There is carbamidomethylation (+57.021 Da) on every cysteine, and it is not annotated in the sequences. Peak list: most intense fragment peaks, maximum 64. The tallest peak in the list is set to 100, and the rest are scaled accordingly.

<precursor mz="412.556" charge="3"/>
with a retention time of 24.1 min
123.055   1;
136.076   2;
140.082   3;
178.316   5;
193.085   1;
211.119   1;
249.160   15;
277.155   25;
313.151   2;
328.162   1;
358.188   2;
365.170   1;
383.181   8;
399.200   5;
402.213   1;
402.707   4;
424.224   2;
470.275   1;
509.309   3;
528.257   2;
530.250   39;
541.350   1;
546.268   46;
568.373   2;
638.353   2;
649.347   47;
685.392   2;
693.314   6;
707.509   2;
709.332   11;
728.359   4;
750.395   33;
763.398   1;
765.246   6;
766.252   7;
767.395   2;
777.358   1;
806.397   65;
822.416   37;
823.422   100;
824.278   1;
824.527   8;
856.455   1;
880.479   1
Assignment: SLYKEELEPK (probable)
PTMs: none
Molecular formula: C56H90N12O19
Calculated monoisotopic mass: 1234.6445 Da
Explained intensity: 3%
Bonds covered: 5 of 9
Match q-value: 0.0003
Source protein: Protein O-linked-mannose beta-1,2-N-acetylglucosaminyltransferase 1 (POMGNT1, Q8WZA1)
Fragment ions:
z6: 728.359
c4: 509.309
imm(Y): 136.076
c6: 767.395
c5: 638.353
z4: 470.275
c7: 880.479
z7: 856.455

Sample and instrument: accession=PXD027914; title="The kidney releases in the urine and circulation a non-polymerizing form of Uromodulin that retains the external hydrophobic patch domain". Material from Homo sapiens was analysed. Conditions of this sample: method: Orbitrap Fusion Lumos, trypsin digest, EThcD. Digestion: trypsin. Frag. method: EThcD.